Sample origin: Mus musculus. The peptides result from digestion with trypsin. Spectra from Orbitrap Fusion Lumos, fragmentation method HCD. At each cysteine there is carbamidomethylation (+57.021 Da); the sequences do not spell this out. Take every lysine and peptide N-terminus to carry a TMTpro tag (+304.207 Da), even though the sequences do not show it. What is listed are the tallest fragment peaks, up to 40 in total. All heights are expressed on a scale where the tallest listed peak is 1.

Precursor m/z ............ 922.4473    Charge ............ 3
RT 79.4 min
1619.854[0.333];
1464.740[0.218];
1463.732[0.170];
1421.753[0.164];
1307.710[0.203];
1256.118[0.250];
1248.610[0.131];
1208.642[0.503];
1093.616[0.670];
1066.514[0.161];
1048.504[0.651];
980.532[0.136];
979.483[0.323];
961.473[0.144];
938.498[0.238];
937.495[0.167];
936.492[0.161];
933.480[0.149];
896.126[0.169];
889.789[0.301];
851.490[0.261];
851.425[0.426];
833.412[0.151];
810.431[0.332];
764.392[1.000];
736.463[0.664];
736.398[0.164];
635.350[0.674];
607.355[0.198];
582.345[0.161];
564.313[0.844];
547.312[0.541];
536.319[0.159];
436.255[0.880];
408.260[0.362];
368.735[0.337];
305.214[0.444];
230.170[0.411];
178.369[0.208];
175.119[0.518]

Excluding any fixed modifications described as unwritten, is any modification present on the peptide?
Reportable modification: yes; phosphorylation on S7.

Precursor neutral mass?
The calculation (m/z − 1.00728) × 3 returns 2764.320 Da.

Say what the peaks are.
175.12: y1; 736.46: y3; 368.74: y3²⁺; 851.49: y4; 980.53: y5; 1093.62: y6; 547.31: y6²⁺; 1208.64: y7; 1307.71: y8; 1421.75: y9; 1619.85: y11; 810.43: y11²⁺; 436.26: b1; 564.31: b2; 635.35: b3; 764.39: b4; 851.43: b5; 979.48: b6; 833.41: b5-H2O; 961.47: b6-H2O; 1048.50: b7-H3PO4; 408.26: a1; 536.32: a2; 607.36: a3; 736.40: a4; 889.79: precursor-H3PO4³⁺; 305.21: whole tag

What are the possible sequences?
MQAESQS[+79.9663]PTNVDLEDKER (confidence 98%)